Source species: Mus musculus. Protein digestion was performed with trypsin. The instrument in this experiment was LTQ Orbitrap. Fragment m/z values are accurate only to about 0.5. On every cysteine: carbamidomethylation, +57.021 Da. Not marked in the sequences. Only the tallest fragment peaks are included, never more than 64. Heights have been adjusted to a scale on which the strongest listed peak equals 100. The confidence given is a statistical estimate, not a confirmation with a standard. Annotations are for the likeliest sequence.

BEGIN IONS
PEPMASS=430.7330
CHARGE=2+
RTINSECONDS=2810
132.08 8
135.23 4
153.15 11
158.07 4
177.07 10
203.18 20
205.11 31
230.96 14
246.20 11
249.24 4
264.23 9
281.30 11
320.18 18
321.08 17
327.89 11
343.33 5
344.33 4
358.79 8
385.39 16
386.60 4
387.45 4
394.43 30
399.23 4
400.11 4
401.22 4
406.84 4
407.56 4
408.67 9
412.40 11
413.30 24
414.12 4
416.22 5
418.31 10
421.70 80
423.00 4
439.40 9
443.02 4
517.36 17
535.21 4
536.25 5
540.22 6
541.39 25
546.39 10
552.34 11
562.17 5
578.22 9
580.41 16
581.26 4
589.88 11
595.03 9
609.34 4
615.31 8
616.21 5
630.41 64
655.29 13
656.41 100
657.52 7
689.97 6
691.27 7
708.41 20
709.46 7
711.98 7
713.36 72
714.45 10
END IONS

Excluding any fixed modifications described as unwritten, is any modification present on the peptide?
Yes, namely a heavy SILAC label on K7.

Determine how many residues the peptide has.
The peptide has 7 residues.

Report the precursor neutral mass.
Multiplying (m/z − 1.00728) by 2 gives a neutral mass of 859.451 Da.

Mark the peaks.
y1 +K(+6.02) at 153.15, y2 +Q at 281.30, y3 +I at 394.43, y4 +F at 541.39, y5 +D at 656.41, y6 +G at 713.36, b2 +FG at 205.11, b3 +D at 320.18, b5 +FI at 580.41, b6 +Q at 708.41, y1-H2O at 135.23, y2-NH3 at 264.23, b6-NH3 at 691.27, a2 at 177.07, a5 at 552.34, prec-H2O²⁺ at 421.70, b5 13C at 581.26, y5 13C at 657.52, b6 13C at 709.46, y6 13C at 714.45

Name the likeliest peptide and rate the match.
FGDFIQK(+6.02)
Probability correct: 99%

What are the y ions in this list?
y1, y2, y3, y4, y5 and y6.

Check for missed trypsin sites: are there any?
No site was missed.

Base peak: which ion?
Peak at m/z 656.41, assigned y5: the last 5 residues (DFIQK), charge 1+.

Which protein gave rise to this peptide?
Mitochondrial 10-formyltetrahydrofolate dehydrogenase (Aldh1l2, Q8K009), residues 405 to 411.